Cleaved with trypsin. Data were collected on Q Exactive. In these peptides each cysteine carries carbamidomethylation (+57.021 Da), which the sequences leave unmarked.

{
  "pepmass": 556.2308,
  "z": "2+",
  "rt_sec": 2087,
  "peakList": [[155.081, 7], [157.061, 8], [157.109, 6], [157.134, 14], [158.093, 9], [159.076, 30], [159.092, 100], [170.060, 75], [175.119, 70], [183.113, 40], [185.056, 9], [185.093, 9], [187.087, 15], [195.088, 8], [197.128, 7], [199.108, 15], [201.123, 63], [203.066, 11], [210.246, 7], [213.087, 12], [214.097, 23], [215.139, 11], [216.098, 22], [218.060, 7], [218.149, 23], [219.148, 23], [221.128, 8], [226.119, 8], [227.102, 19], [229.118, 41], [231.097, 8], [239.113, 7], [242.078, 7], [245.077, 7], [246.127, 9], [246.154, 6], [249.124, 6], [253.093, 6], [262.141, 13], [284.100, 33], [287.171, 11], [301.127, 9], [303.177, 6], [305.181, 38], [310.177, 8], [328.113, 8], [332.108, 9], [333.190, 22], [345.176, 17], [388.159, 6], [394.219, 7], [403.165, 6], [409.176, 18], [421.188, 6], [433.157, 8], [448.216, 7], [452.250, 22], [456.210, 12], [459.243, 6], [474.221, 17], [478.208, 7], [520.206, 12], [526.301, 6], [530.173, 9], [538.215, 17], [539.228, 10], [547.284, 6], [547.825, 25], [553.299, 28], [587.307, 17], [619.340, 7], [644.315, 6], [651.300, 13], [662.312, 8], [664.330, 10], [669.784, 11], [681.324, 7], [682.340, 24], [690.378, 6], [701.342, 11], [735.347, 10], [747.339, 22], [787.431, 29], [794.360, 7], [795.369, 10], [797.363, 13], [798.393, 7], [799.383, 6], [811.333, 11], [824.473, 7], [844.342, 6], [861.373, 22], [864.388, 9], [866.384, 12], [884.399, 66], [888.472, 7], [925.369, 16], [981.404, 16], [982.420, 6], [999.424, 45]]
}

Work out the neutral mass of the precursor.
1110.447 Da, found by subtracting 1.00728 from the m/z and multiplying the difference by 2.

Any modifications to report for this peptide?
Yes, the peptide carries oxidation on M6.

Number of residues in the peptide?
It has 8 residues.

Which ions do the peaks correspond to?
Imm-W = 159.092; y2+ = 262.141; b2-NH3+ = 284.100; b2+ = 301.127; y3-CH4SO+ = 345.176; y3+ = 409.176; a3+ = 433.157; y4-CH4SO+ = 474.221; y4-H2O+ = 520.206; y4+ = 538.215; y5+ = 651.300; y6+ = 811.333; y7-CH4SO+ = 861.373; y7+ = 925.369

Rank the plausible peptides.
WNCIEM(ox)DK
Conf.: secure

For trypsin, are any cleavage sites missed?
No, none.

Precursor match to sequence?
m/z (calc) = 556.2310; error = -0.3 ppm.